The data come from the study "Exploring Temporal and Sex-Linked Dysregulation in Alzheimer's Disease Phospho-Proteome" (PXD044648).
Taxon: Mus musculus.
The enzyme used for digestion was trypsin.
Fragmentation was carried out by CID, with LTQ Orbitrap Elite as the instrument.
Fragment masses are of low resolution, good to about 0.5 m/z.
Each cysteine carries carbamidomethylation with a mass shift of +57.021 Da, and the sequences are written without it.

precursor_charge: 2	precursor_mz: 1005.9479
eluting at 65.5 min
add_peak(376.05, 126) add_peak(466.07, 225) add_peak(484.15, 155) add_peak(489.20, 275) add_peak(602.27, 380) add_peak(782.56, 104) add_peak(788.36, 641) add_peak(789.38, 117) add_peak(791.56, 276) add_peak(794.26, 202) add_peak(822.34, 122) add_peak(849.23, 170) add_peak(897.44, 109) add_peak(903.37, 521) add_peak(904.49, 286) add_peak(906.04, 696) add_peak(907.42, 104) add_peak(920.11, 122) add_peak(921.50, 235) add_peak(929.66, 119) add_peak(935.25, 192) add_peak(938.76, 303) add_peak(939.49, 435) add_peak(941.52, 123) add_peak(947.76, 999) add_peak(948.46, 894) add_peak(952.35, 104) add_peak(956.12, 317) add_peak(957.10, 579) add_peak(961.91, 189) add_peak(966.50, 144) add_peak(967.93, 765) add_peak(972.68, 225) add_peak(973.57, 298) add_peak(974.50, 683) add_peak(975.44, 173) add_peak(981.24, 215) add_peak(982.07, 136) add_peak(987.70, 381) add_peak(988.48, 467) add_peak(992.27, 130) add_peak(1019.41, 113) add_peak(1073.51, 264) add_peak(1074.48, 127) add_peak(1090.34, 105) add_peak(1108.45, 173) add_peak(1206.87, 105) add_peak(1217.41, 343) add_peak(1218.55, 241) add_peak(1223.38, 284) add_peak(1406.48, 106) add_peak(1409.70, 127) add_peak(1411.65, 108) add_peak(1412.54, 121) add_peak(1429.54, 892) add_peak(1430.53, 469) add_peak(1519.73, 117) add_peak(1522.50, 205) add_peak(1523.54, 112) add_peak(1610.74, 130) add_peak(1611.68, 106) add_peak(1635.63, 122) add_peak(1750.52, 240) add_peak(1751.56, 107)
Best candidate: AELST(ph)PDGSVADGEILDNK
Chance of being right: 75%
Next best: AELS(ph)TPDGSVADGEILDNK - 20%
Positional isomers that this scan does not fully resolve.
Precursor neutral mass: 2009.881 Da
Interpreted peaks for the first candidate:
mz,ion
376.05,y3
484.15,b5-H3PO4
489.20,y4
602.27,y5
788.36,y7
789.38,y7 M+1
794.26,b7
849.23,y16^2
903.37,y8
904.49,y8 M+1
906.04,y17^2
921.50,y18-H3PO4^2
939.49,b10-H3PO4
957.10,p-H3PO4^2
974.50,y9
975.44,y9 M+1
1019.41,b10-H2O
1073.51,y10
1074.48,y10 M+1
1090.34,b11-H2O
1108.45,b11
1217.41,y12
1218.55,y12 M+1
1223.38,b12
1411.65,y14-H2O
1412.54,y14-NH3
1429.54,y14
1430.53,y14 M+1
1522.50,b15
1523.54,b15 M+1
1610.74,y15
1611.68,y15 M+1
1635.63,b16